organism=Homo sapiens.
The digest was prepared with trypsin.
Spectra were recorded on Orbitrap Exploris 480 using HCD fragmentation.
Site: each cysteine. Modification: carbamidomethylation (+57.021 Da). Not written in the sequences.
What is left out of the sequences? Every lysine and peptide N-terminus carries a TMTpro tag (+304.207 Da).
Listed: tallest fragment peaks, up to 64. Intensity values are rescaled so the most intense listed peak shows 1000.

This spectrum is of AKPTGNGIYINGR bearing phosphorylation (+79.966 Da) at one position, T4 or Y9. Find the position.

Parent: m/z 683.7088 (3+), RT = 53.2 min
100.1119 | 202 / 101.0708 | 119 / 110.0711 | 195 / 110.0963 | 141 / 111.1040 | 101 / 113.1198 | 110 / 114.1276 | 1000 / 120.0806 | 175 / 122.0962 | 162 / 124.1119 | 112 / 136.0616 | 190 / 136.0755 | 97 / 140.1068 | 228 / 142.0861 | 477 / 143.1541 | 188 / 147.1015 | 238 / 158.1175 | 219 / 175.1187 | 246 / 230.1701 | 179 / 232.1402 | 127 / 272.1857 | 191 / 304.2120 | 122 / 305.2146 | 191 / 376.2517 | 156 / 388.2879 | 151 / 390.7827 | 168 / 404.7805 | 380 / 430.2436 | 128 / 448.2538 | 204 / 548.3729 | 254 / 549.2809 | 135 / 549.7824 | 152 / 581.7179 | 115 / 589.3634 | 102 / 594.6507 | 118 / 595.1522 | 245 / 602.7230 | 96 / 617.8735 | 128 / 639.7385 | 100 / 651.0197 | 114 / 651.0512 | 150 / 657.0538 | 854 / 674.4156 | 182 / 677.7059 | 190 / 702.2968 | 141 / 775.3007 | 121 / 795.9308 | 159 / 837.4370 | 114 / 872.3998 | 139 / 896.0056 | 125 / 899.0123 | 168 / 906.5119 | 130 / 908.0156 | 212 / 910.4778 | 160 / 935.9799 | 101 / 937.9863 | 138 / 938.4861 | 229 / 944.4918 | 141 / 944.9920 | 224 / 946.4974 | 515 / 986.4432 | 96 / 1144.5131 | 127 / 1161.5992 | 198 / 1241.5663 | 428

Looking at b8(2+) at 674.4156, y5 at 702.2968 and y7 at 872.3998, the match is with Y9, not with T4. Y9 bears the modification, and the peptide is AKPTGNGIY[Phospho]INGR.

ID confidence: high
Assignments:
* 1241.5663 = y11
* 404.7805 = b2(2+)
* 175.1187 = y1
* 305.2146 = cleaved tag
* 677.7059 = precursor-H2O(3+)
* 674.4156 = b8(2+)
* 795.9308 = b9(2+)
* 376.2517 = b1
* 651.0512 = precursor-H3PO4(3+)
* 702.2968 = y5
* 872.3998 = y7
* 617.8735 = b7(2+)
* 1144.5131 = y10
* 232.1402 = y2
* 837.4370 = y12(2+)
* 589.3634 = b6(2+)
* 136.0755 = imm. Y
* 986.4432 = y8